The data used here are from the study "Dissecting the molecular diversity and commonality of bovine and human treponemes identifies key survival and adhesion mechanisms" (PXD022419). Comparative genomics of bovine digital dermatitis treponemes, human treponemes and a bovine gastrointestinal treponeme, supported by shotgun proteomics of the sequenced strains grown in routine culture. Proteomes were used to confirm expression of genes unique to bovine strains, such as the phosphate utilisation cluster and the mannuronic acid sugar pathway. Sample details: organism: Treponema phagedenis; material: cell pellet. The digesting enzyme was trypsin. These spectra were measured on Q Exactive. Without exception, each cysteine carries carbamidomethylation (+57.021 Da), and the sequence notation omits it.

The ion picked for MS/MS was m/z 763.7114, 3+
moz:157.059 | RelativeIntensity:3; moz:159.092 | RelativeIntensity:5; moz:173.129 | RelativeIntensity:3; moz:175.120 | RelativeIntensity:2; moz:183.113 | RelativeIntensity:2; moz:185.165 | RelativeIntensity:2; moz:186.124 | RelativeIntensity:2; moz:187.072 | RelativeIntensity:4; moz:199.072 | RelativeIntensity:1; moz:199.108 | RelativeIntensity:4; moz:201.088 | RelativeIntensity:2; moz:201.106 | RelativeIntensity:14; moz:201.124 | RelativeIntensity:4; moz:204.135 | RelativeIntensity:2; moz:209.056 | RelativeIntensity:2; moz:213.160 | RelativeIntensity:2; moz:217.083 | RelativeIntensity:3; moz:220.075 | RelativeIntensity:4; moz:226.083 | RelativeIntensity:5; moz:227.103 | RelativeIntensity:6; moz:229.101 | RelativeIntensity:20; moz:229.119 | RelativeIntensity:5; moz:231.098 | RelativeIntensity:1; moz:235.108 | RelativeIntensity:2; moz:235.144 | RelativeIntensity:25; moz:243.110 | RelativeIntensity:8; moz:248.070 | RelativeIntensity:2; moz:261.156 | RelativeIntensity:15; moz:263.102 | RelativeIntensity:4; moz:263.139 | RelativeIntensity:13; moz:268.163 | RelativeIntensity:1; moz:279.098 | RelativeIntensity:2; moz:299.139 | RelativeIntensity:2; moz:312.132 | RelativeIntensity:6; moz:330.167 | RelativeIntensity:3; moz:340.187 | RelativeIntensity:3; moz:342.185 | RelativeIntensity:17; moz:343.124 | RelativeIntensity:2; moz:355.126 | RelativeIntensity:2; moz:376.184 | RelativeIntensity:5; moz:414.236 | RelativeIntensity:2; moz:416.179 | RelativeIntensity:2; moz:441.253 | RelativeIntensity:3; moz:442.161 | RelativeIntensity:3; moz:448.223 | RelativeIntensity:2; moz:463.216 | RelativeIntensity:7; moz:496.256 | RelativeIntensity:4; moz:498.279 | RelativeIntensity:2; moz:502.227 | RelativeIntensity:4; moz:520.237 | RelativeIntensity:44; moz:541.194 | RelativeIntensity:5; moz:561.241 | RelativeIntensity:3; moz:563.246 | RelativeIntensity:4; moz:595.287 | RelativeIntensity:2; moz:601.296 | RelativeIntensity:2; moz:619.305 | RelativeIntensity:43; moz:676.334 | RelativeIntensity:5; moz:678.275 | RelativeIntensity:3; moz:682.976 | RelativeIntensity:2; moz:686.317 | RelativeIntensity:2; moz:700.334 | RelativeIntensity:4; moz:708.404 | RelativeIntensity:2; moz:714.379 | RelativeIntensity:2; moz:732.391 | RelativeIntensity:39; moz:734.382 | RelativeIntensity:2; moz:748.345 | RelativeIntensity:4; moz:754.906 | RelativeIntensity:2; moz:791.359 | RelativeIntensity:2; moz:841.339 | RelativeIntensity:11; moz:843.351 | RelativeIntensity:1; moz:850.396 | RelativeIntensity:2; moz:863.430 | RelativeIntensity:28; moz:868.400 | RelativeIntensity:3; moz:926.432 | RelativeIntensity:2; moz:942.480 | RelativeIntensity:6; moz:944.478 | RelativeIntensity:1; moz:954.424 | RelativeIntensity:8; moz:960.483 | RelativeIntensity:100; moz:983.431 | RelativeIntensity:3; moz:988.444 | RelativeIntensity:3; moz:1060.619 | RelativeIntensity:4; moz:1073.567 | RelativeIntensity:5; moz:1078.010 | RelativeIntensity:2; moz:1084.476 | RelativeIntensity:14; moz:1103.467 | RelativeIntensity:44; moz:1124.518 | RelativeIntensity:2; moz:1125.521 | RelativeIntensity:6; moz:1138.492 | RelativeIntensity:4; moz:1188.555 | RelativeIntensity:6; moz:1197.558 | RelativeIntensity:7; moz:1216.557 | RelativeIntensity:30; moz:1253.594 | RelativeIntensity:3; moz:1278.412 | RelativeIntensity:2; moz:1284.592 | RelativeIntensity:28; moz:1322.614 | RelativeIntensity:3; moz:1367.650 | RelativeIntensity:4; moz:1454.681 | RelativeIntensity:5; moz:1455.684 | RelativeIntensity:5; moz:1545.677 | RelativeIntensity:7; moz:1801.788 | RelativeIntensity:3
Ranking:
- VYYDFDGKDIIPMLVGSDGGK [99%]
PTMs: none; Formula: C104H157N23O33S; Monoisotopic mass: 2288.1035 Da; Mass error: +3.9 ppm; Matched intensity: 68%; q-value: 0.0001; Neutral mass: 2288.112 Da; Residues the ladder does not order: V1-Y2, Y3-K8, G20-K21
Peak annotations: y2 = 204.14, y3 = 261.16, y4 = 376.18, y5 = 463.22, y6 = 520.24, y7 = 619.31, y8 = 732.39, y9 = 863.43, y10 = 960.48, y11 = 1073.57, y19³⁺ = 676.33, b2 = 263.14, b8 = 988.44, b9 = 1103.47, b10 = 1216.56, y2-H2O = 186.12, y6-H2O = 502.23, y7-H2O = 601.30, y8-H2O = 714.38, y10-H2O = 942.48, a2 = 235.14, a10 = 1188.56, int(LV-CO) = 185.17, int(PM-CO) = 201.11, int(DI-CO) = 201.12, int(LV) = 213.16, int(PM) = 229.10, int(DI) = 229.12, int(DF-CO) = 235.11, int(DF) = 263.10, int(YD) = 279.10, int(IPM) = 342.19, int(GKDI) = 414.24, int(DGKD) = 416.18, int(PMLV) = 441.25, int(YYD) = 442.16, int(FDGK) = 448.22, int(YDFD) = 541.19